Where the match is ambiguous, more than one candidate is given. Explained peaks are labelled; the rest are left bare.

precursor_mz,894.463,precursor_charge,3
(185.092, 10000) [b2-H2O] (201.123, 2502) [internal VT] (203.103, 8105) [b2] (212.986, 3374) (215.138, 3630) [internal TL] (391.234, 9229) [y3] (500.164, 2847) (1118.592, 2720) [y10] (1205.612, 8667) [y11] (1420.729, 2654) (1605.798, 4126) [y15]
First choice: TTLDFVTAVQGETISLQGEDGKPFK
Probability correct: 60%
Could also be: none

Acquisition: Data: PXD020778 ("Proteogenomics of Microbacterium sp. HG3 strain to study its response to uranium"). Source species: Microbacterium sp. Sample details: strain: HG3. The digesting enzyme was trypsin. The data come from Q Exactive HF.